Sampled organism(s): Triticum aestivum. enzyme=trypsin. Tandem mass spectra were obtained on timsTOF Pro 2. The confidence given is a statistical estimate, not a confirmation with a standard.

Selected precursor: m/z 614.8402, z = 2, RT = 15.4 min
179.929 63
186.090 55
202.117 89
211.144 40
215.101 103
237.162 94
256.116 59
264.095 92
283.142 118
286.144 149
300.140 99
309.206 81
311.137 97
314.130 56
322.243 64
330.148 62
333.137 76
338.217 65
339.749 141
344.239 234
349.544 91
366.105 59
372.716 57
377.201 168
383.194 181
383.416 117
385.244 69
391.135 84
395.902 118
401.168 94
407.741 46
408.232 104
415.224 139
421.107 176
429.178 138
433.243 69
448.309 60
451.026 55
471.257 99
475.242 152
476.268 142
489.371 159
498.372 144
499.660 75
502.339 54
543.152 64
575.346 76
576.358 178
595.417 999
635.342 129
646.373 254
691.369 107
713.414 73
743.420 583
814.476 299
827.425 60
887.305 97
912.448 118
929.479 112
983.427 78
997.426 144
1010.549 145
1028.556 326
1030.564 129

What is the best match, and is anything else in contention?
TVVDAPAVVTEK
Conf.: 99%

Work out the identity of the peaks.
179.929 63 ?
186.090 55 ?
202.117 89 ?
211.144 40 ?
215.101 103 ?
237.162 94 ?
256.116 59 ?
264.095 92 ?
283.142 118 ?
286.144 149 ?
300.140 99 ?
309.206 81 ?
311.137 97 ?
314.130 56 ?
322.243 64 ?
330.148 62 ?
333.137 76 ?
338.217 65 ?
339.749 141 ?
344.239 234 ?
349.544 91 ?
366.105 59 ?
372.716 57 ?
377.201 168 y3
383.194 181 ?
383.416 117 ?
385.244 69 ?
391.135 84 ?
395.902 118 ?
401.168 94 ?
407.741 46 y8²⁺
408.232 104 ?
415.224 139 b4
421.107 176 ?
429.178 138 ?
433.243 69 ?
448.309 60 ?
451.026 55 ?
471.257 99 ?
475.242 152 ?
476.268 142 y4
489.371 159 ?
498.372 144 ?
499.660 75 ?
502.339 54 ?
543.152 64 ?
575.346 76 y5
576.358 178 ?
595.417 999 ?
635.342 129 ?
646.373 254 y6
691.369 107 ?
713.414 73 ?
743.420 583 y7
814.476 299 y8
827.425 60 ?
887.305 97 ?
912.448 118 y9-NH3
929.479 112 y9
983.427 78 ?
997.426 144 ?
1010.549 145 y10-H2O
1028.556 326 y10
1030.564 129 ?

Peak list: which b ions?
b4.

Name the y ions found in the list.
y3, y4, y5, y6, y7, y8, y9 and y10.

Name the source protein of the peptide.
UMP-CMP kinase (CAMPLR22A2D_LOCUS1502, A0A7H4LE64), residues 3 to 14; it is shared, with other genes numbering 2.

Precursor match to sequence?
Taking 614.8428 as the calculated m/z, the error equals -4.2 ppm.